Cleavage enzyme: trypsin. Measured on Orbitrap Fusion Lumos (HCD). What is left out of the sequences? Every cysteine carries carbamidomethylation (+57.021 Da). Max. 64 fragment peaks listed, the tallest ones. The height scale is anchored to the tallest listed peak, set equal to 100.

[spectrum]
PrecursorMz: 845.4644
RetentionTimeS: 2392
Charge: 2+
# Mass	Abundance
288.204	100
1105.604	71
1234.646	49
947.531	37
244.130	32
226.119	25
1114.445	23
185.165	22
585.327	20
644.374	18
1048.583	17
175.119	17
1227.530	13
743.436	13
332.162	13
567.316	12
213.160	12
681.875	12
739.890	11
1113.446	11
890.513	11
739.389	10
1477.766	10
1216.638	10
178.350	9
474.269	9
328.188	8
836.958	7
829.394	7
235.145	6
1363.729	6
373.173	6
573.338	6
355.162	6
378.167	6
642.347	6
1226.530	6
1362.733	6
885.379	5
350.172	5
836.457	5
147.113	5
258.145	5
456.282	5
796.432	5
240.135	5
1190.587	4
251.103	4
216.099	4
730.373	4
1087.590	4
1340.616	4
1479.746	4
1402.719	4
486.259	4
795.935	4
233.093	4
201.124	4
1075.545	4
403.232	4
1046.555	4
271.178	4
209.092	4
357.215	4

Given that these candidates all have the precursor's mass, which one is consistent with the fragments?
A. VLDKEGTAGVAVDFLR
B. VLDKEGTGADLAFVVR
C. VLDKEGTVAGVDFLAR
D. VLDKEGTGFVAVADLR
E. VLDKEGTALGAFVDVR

Which one? D, VLDKEGTGFVAVADLR. The counts of b and y ions that match are 18 for A, 17 for B, 16 for C, 24 for D and 16 for E.

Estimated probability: 0.99
What each peak is:
ion	m/z
y1	175.119
a2	185.165
b2	213.160
int. GTG	216.099
int. KE-H2O	240.135
int. DK	244.130
int. KE	258.145
y2-NH3	271.178
y2	288.204
b3	328.188
int. DKE-H2O	355.162
int. LDK	357.215
int. DKE	373.173
y3	403.232
b4	456.282
y4	474.269
int. LDKE	486.259
b5-H2O	567.316
y5	573.338
b5	585.327
b6	642.347
y6	644.374
y13^2	681.875
y14^2	739.389
y14^2 isotope	739.890
y7	743.436
y15^2	795.935
y15^2 isotope	796.432
precursor-H2O^2	836.457
precursor-NH3^2	836.958
y8	890.513
y9	947.531
b10	1046.555
y10	1048.583
y11-H2O	1087.590
y11	1105.604
y12	1234.646
y13	1362.733
y13 isotope	1363.729
b14	1402.719
y14	1477.766